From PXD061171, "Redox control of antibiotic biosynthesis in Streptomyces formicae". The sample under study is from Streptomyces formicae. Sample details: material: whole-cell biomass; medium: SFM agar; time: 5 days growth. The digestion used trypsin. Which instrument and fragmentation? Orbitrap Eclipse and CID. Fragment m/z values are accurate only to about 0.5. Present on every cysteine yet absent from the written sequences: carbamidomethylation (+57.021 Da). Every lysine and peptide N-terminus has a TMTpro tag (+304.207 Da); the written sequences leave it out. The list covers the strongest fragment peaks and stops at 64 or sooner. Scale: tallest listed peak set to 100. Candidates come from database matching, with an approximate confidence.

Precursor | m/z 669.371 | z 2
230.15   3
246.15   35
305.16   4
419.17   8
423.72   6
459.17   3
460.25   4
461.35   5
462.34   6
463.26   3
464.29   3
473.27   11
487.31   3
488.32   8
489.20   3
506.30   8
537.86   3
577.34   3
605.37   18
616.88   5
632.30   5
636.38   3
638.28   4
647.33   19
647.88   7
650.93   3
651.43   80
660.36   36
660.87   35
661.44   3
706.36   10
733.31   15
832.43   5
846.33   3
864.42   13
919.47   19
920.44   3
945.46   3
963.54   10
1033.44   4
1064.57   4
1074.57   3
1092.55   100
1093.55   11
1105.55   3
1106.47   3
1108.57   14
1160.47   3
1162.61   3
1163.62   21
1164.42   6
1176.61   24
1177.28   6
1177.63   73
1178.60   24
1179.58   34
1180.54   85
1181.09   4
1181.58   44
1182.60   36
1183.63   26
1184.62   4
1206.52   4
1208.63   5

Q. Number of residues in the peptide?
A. Peptide length = 10 residues.

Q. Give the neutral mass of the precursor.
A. Mass (neutral) 1336.727 Da, computed as (m/z − 1.00728) × 2.

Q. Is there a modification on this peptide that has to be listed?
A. None.

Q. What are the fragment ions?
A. {"y2": 246.15, "y6": 632.30, "y7": 733.31, "y8": 832.43, "y9": 919.47, "y9^2": 460.25, "b1": 419.17, "b2": 506.30, "b3": 605.37, "b4": 706.36, "b6": 864.42, "b7": 963.54, "b8": 1092.55, "b9": 1163.62, "b2-H2O": 488.32, "b7-H2O": 945.46, "b8-H2O": 1074.57, "a3": 577.34, "a8": 1064.57, "precursor-H2O^2": 660.36, "y9 iso1": 920.44, "b8 iso1": 1093.55, "b9 iso1": 1164.42}

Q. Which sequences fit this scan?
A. NSVTGTVEAR
Confidence in the match: confident, 99%

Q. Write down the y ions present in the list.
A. y2, y6, y7, y8 and y9.

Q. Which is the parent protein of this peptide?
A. 2,3,4,5-tetrahydropyridine-2,6-dicarboxylate N-succinyltransferase (dapD, A0A291Q5Z2), residues 303 to 312.

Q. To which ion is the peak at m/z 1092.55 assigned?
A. m/z 1092.55: b8, the first 8 residues (NSVTGTVE), charge 1+.